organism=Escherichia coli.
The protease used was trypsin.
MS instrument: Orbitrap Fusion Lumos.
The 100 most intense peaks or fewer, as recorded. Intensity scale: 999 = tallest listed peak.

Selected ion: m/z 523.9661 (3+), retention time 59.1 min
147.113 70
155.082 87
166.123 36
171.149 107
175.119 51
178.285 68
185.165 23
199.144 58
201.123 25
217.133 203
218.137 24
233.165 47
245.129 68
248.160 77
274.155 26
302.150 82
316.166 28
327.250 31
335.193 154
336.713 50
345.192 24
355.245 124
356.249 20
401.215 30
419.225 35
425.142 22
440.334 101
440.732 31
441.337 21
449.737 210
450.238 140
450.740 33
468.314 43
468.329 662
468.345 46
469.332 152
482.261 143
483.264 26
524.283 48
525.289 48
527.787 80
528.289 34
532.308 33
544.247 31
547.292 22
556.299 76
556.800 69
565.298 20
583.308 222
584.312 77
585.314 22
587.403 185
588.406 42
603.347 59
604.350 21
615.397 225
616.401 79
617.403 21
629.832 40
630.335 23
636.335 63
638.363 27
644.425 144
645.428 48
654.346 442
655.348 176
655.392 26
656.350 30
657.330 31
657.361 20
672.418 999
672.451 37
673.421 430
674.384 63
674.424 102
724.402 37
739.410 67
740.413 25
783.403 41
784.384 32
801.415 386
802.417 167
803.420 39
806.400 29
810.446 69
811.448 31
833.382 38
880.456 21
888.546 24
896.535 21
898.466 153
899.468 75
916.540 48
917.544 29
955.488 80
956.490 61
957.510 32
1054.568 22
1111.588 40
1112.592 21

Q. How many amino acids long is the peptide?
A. The peptide is 14 residues long.

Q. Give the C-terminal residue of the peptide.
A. Lysine, i.e. K.

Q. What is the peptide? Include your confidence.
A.
1. RVVLFGPFATFSTK [very high]

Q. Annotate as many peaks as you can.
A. 672.418 b6+, 468.329 b4+, 654.346 y6+, 673.421 b6+ isotope, 801.415 y7+, 615.397 b5+, 583.308 y5+, 449.737 y8++, 217.133 int PF-CO, 587.403 a5+, 655.348 y6+ isotope, 802.417 y7+ isotope, 335.193 y3+, 898.466 y8+, 469.332 b4+ isotope, 644.425 a6+, 482.261 y4+, 450.238 y8++ isotope, 355.245 b3+, 171.149 int VV-CO, 674.424 b6+ 2nd isotope, 440.334 a4+, 155.082 int GP, 302.150 int FGP, 955.488 y9+, 616.401 b5+ isotope, 248.160 y2+, 584.312 y5+ isotope, 899.468 y8+ isotope, 147.113 y1+, 245.129 int PF, 636.335 y6-H2O+, 956.490 y9+ isotope, 199.144 int VV, 336.713 b6++, 645.428 a6+ isotope, 916.540 b8+, 588.406 a5+ isotope, 783.403 y7-H2O+, 803.420 y7+ 2nd isotope, 450.740 y8++ 2nd isotope, 784.384 y7-NH3+, 440.732 y8-H2O++, 327.250 a3+, 401.215 y7++, 656.350 y6+ 2nd isotope, 917.544 b8+ isotope, 316.166 int PFA, 483.264 y4+ isotope, 655.392 b6-NH3+, 218.137 int PF-CO isotope, 888.546 a8+, 585.314 y5+ 2nd isotope, 880.456 y8-H2O+, 441.337 a4+ isotope, 617.403 b5+ 2nd isotope, 356.249 b3+ isotope, 565.298 y5-H2O+

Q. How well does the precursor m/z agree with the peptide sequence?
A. Referenced to the computed m/z of 523.9644, the error is +3.2 ppm.

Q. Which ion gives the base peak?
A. The identity of the m/z 672.418 peak is b6+: the first 6 residues (RVVLFG), charge 1+.

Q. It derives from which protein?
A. Malate:quinone oxidoreductase (mqo, Q8XE45), residues 337 to 350.

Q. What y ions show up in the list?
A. y1, y2, y3, y4, y5, y6, y7, y8 and y9.